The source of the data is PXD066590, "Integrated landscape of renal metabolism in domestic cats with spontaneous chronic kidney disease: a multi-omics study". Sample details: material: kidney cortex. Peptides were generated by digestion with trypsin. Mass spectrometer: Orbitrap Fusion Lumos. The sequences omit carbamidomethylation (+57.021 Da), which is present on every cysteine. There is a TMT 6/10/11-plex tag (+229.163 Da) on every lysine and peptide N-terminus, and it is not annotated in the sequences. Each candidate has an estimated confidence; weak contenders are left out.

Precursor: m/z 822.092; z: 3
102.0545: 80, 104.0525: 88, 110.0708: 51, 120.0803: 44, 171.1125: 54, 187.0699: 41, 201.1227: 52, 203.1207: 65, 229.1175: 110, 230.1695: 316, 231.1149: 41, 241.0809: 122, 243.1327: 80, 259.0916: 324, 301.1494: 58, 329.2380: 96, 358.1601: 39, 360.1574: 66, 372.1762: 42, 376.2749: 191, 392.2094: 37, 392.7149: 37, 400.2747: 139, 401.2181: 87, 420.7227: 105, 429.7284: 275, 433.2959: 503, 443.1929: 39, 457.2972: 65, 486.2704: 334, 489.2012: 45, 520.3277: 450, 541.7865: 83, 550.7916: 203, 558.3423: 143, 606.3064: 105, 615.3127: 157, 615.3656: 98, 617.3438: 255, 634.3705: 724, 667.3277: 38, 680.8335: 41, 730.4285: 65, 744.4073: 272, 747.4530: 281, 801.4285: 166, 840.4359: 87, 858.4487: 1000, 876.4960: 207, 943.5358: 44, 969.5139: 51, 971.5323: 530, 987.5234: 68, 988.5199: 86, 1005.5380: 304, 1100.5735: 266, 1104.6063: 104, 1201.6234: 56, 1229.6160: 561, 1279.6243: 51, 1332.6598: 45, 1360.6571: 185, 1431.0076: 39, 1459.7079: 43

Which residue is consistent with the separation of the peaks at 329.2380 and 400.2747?
With a residue mass of 71.0371, alanine (A) matches the gap of 71.0367.

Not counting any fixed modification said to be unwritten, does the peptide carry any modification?
No modification to report.

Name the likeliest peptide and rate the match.
VAGTGEGGLEEMVEELNSGK
Estimated probability: 0.99
Lower-ranked matches: n/a

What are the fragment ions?
m/z 102.0545: E immonium
m/z 104.0525: M immonium
m/z 171.1125: int GL
m/z 187.0699: int GE
m/z 201.1227: int VE-28
m/z 203.1207: int MV-28
m/z 229.1175: int VE
m/z 230.1695: tag ion
m/z 231.1149: int MV
m/z 241.0809: int EE-18
m/z 243.1327: int LE
m/z 259.0916: int EE
m/z 329.2380: b(1)
m/z 358.1601: int VEE
m/z 360.1574: int EMV
m/z 372.1762: int LEE
m/z 376.2749: y(1)
m/z 400.2747: b(2)
m/z 433.2959: y(2)
m/z 457.2972: b(3)
m/z 489.2012: int EEMV
m/z 520.3277: y(3)
m/z 558.3423: b(4)
m/z 615.3656: b(5)
m/z 617.3438: y(4)-17
m/z 634.3705: y(4)
m/z 730.4285: y(5)-17
m/z 744.4073: b(6)
m/z 747.4530: y(5)
m/z 801.4285: b(7)
m/z 840.4359: b(8)-18
m/z 858.4487: b(8)
m/z 876.4960: y(6)
m/z 943.5358: a(9)
m/z 971.5323: b(9)
m/z 987.5234: y(7)-18
m/z 988.5199: y(7)-17
m/z 1005.5380: y(7)
m/z 1100.5735: b(10)
m/z 1104.6063: y(8)
m/z 1201.6234: a(11)
m/z 1229.6160: b(11)
m/z 1332.6598: a(12)
m/z 1360.6571: b(12)

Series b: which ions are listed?
b1, b2, b3, b4, b5, b6, b7, b8, b9, b10, b11 and b12.